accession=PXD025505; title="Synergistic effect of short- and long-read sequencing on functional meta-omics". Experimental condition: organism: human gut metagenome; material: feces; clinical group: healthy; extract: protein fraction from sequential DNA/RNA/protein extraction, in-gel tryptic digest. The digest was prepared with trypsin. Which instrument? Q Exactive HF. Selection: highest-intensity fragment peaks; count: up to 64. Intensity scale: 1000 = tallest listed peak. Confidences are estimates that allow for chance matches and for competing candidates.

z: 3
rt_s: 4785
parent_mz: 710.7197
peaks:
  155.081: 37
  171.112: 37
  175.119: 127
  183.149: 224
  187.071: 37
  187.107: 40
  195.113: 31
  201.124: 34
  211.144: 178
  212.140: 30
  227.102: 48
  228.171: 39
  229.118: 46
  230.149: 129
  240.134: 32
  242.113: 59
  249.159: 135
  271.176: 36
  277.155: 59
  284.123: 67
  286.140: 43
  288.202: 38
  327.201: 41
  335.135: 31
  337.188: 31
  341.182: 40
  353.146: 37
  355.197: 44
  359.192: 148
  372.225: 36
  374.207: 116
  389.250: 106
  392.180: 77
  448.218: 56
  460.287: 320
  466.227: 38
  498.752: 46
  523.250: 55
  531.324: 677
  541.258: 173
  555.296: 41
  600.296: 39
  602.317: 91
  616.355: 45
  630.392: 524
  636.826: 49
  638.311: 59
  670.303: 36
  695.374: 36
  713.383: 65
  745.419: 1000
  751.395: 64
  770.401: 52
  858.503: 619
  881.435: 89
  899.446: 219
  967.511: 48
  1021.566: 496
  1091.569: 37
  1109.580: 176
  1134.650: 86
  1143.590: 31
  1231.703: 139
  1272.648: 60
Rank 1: TKEPGSLGEPLYLDVAATLR
Certainty: secure
Theoretical neutral mass: 2129.1368 Da
Precursor mass error: +0.2 ppm
Matched intensity: 92%
Backbone bonds with an ion: 16 of 19
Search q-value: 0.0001
Residues the ladder does not order: T1-K2, P4-S6
Matched peaks: 155.081 [int PG], 171.112 [int LG], 175.119 [y1], 183.149 [int PL-CO], 187.071 [int GE], 201.124 [int SL], 211.144 [int PL], 212.140 [b2-H2O], 227.102 [int EP], 229.118 [int LD], 230.149 [b2], 242.113 [int PGS], 249.159 [int LY-CO], 271.176 [y2-NH3], 277.155 [int LY], 284.123 [int EPG], 286.140 [int DVA], 288.202 [y2], 337.188 [int KEP-H2O], 341.182 [b3-H2O], 355.197 [int KEP], 359.192 [b3], 372.225 [y3-NH3], 374.207 [int PLY], 389.250 [y3], 392.180 [int YLD], 460.287 [y4], 498.752 [b10(2+)], 531.324 [y5], 541.258 [int PGSLGE], 555.296 [b11(2+)], 600.296 [b6], 602.317 [int PLYLD], 616.355 [y11(2+)], 630.392 [y6], 636.826 [b12(2+)], 695.374 [b7-H2O], 713.383 [b7], 745.419 [y7], 770.401 [b8], 858.503 [y8], 881.435 [b9-H2O], 899.446 [b9], 1021.566 [y9], 1091.569 [b11-H2O], 1109.580 [b11], 1134.650 [y10], 1231.703 [y11], 1272.648 [b12]